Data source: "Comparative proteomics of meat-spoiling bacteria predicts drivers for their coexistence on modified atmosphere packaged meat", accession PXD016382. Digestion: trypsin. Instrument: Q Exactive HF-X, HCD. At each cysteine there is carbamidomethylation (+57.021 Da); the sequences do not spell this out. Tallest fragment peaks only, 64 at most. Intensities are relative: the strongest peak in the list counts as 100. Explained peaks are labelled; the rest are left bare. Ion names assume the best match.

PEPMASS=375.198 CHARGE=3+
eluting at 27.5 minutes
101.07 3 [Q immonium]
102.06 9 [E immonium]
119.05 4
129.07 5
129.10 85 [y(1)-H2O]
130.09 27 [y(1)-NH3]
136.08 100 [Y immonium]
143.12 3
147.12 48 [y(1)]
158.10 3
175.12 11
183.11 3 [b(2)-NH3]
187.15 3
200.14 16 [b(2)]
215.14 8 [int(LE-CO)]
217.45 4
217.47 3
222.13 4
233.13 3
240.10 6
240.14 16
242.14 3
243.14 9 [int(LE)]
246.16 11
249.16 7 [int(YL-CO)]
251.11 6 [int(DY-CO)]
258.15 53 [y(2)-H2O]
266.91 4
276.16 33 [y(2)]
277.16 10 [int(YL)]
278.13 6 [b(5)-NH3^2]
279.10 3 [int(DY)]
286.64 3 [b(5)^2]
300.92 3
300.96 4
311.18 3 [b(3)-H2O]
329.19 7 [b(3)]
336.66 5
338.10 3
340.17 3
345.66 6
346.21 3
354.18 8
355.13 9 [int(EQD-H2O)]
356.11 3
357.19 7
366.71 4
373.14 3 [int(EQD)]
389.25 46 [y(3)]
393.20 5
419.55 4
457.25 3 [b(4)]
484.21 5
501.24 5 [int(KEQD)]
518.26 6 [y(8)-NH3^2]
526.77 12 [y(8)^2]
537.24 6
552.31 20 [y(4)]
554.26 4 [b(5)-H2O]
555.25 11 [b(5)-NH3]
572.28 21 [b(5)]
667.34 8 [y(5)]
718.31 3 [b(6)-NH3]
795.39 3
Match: AKEQDYLEK (confident)
Chemical formula: C49H78N12O18
Theoretical neutral mass: 1122.5557 Da
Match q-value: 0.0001
From protein: Valine--tRNA ligase (valS, A0A291C1F8)
Residues: 857-865
Observed mass: 1122.572 Da